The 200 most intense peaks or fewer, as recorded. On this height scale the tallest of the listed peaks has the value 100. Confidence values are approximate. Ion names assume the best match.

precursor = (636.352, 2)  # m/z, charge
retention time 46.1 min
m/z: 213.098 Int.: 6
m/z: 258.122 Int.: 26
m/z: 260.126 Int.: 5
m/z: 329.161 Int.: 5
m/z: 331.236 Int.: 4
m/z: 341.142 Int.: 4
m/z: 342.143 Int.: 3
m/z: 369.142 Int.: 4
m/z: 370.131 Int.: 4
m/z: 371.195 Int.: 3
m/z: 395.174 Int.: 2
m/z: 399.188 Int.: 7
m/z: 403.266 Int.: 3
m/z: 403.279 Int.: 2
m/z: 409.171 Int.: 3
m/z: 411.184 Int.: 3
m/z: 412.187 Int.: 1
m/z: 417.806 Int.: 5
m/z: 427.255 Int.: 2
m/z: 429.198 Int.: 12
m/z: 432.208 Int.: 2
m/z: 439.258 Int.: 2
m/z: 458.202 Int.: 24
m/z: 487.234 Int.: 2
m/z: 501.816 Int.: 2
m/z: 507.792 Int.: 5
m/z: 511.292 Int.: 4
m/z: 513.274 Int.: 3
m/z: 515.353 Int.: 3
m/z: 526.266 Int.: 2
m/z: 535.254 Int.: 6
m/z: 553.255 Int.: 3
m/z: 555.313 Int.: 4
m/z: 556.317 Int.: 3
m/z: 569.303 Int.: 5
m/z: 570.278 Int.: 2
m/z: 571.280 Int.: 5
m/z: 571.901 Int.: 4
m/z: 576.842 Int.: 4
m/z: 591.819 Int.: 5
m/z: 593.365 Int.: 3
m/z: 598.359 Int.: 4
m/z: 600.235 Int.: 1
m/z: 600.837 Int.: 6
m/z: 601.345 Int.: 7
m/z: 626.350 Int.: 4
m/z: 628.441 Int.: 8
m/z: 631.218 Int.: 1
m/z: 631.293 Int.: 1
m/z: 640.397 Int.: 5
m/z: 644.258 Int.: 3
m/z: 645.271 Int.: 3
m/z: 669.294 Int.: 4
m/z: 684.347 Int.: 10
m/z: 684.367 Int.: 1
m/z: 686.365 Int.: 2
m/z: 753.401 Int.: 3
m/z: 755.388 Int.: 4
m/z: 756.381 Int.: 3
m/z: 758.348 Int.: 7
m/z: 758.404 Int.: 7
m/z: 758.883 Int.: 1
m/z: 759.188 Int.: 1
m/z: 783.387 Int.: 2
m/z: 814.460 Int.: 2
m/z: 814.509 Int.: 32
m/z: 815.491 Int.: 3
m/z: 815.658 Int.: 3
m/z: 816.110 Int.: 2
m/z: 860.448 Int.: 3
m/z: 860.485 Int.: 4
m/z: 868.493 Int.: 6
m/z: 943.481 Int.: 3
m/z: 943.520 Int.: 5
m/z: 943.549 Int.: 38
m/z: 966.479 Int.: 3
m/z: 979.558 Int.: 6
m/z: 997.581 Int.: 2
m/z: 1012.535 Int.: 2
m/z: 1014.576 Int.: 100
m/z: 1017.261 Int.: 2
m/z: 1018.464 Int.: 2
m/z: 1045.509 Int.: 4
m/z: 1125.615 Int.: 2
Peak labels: {"331.236": "y3", "515.353": "y5", "628.441": "y6", "814.509": "y8", "943.549": "y9", "1014.576": "y10", "507.792": "y10^2+", "600.837": "y11^2+", "258.122": "b2", "329.161": "b3", "458.202": "b4", "644.258": "b6", "1125.615": "b11", "591.819": "y11-18^2+", "427.255": "int ELIA", "429.198": "int EGEL"}
Peptide matches:
1) AWAEGELIAALK | very strong, 99%
Modified residues: none
Elemental formula: C59H94N14O17
Monoisotopic mass: 1270.6921 Da
Bonds covered: 8 of 11
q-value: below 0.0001
Residues whose order the peaks leave open: G5-E6, I8-A9, A10-L11

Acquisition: The sample comes from Caulobacter vibrioides NA1000. Sample details: strain: NA1000; medium: PYE. Peptides were generated by digestion with trypsin. MS used: timsTOF Pro.